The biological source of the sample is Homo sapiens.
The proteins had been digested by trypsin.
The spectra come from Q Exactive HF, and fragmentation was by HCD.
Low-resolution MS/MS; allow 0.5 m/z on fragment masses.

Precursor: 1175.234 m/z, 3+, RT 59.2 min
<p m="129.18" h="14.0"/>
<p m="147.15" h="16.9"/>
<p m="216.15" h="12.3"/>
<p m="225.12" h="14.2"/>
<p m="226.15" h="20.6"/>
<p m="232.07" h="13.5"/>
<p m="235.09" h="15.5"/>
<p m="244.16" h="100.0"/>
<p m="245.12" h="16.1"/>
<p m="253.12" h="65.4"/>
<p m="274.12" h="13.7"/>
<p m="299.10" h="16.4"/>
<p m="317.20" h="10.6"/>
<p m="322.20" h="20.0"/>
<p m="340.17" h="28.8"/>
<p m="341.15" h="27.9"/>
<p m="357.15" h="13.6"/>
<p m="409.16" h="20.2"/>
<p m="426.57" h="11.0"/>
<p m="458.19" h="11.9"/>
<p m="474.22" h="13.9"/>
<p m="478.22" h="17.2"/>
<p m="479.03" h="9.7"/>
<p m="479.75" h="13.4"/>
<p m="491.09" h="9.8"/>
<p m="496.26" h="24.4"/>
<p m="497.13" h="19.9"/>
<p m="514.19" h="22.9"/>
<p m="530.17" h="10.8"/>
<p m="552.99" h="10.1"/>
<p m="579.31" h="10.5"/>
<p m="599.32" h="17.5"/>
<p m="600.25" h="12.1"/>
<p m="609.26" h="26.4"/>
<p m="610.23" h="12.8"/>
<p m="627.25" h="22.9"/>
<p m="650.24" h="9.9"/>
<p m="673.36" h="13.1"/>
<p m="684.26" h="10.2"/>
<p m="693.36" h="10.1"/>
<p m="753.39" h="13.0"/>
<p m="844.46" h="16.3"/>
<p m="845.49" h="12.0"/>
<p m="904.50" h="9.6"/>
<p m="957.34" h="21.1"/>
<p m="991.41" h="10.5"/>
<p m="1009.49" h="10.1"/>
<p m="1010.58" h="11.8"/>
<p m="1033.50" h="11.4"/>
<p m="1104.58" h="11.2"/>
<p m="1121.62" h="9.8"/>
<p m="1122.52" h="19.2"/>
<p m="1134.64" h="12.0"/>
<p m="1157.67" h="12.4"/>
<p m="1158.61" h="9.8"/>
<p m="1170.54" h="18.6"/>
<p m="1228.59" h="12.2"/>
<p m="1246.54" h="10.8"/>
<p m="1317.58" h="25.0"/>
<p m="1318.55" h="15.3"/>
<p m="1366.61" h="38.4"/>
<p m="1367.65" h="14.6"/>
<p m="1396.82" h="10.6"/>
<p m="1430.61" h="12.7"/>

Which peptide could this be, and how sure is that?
{"DHSSSIGC[+57.0215]LSSDAIISSPENTHAANSIVSQTIPK": "99%"}

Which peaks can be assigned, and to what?
147.15 y1; 225.12 a2; 226.15 y2-H2O; 235.09 b2-H2O; 244.16 y2; 253.12 b2; 322.20 b3-H2O; 340.17 b3; 357.15 y3; 409.16 b4-H2O; 458.19 y4; 496.26 b5-H2O; 514.19 b5; 579.31 y11²⁺; 599.32 a6; 609.26 b6-H2O; 610.23 b6-H2O 13C; 627.25 b6; 673.36 y6; 684.26 b7; 844.46 b8; 957.34 b9; 1033.50 y30³⁺; 1104.58 y21²⁺; 1157.67 y11; 1158.61 y11 13C; 1228.59 y12 or b12-H2O; 1246.54 b12; 1317.58 b13; 1318.55 b13 13C; 1430.61 b14